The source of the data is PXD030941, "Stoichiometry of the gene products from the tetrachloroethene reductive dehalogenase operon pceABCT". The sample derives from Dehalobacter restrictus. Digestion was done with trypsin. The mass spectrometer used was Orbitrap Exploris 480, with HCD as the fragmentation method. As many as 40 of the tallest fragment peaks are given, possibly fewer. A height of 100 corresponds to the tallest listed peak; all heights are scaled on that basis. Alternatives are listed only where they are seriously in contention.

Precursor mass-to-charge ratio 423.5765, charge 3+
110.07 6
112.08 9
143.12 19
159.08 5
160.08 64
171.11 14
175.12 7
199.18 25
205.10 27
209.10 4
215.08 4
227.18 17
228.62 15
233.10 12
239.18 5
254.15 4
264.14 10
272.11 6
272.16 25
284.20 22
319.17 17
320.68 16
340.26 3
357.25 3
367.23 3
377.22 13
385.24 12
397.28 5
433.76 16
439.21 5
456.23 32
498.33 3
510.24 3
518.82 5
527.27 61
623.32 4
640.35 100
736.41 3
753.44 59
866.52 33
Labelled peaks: 640.35 y6; 527.27 y5; 753.44 y7; 866.52 y8; 456.23 y4; 205.10 a2; 272.16 TGI internal; 199.18 IL-CO internal; 284.20 GIL internal; 143.12 GI-CO internal; 227.18 IL internal; 319.17 y3; 320.68 y6^2; 433.76 y8^2; 228.62 y4^2; 171.11 GI internal; 377.22 y7^2; 233.10 b2; 385.24 TGIL internal; 264.14 y5^2; 175.12 y1; 272.11 b3-H2O; 110.07 imm H; 518.82 y10^2; 439.21 y4-NH3; 159.08 TG internal; 397.28 GILI internal; 623.32 y6-NH3; 254.15 TGI-H2O internal; 215.08 b2-H2O; 209.10 AH internal; 340.26 ILI internal; 510.24 y5-NH3; 736.41 y7-NH3
First choice: MTGILILAHGSR [secure, 99%]
Modifications: none; Elemental formula: C55H97N17O15S; Share of listed intensity explained: 87%; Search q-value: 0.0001; Taxon: Dehalobacter restrictus; Observed mass: 1267.708 Da